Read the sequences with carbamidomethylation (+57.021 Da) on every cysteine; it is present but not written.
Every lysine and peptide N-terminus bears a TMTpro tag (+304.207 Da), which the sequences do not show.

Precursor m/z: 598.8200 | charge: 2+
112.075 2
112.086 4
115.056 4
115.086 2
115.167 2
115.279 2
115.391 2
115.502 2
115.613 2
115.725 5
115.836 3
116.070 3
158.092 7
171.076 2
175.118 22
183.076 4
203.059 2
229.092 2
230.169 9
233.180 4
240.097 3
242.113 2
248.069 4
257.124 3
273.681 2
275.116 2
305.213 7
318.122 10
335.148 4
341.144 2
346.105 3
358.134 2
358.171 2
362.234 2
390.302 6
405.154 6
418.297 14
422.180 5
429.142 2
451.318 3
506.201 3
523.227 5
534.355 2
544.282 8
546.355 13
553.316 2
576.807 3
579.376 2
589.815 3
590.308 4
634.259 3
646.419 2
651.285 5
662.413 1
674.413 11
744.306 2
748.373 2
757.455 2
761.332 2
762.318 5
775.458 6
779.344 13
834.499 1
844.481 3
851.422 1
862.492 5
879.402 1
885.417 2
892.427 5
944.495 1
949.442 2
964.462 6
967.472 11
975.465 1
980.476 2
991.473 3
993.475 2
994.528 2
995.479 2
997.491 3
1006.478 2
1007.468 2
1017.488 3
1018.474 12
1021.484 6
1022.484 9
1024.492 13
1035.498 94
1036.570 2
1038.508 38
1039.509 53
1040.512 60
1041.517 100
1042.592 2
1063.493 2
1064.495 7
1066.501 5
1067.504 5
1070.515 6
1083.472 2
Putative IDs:
* LQQTSCR: 99%
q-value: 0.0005 | Protein match: Retinoic acid receptor responder protein 2 (RARRES2, Q99969) | Residues: 72-78 | Protein's organism: Homo sapiens | Neutral mass: 1195.625 Da | Order not shown by the fragments: none
Fragment ions:
175.118 y1
335.148 y2
422.180 y3
523.227 y4
651.285 y5
779.344 y6
418.297 b1
546.355 b2
674.413 b3
775.458 b4
862.492 b5
158.092 y1-NH3
318.122 y2-NH3
405.154 y3-NH3
506.201 y4-NH3
634.259 y5-NH3
761.332 y6-H2O
762.318 y6-NH3
757.455 b4-H2O
844.481 b5-H2O
390.302 a1
646.419 a3
834.499 a5
589.815 precursor-H2O++
590.308 precursor-NH3++
358.171 QQT internal
112.086 immonium R-NH3
305.213 tag ion

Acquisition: The sample originates from Homo sapiens. The protein sample was treated with trypsin for digestion. Data were collected with HCD fragmentation on Orbitrap Exploris 480.